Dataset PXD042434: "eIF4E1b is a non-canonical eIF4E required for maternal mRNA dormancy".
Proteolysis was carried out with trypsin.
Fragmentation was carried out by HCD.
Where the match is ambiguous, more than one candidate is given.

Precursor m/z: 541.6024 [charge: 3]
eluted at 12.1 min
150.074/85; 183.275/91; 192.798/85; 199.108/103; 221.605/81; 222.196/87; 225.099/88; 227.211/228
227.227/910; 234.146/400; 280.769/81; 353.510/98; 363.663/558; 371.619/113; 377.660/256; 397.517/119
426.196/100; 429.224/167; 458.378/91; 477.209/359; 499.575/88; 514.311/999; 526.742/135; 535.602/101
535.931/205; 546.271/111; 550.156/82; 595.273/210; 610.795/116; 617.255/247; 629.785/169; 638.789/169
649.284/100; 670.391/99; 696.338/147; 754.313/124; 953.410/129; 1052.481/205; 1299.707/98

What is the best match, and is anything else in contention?
1) ERDESHAQVHSLSK [very strong]

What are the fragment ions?
y2 234.15; b6(2+) 377.66; b8(2+) 477.21; b9(2+) 526.74; precursor-H2O(3+) 535.60; precursor-NH3(3+) 535.93; b10(2+) 595.27; b5 617.26; b11-H2O(2+) 629.79; b11(2+) 638.79; y6 670.39; b6 754.31; b8 953.41; b9 1052.48

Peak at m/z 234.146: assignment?
The m/z 234.146 peak is y2, meaning the last 2 residues (SK), charge 1+.

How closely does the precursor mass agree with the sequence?
The deviation from the calculated m/z of 541.6009 is +2.8 ppm.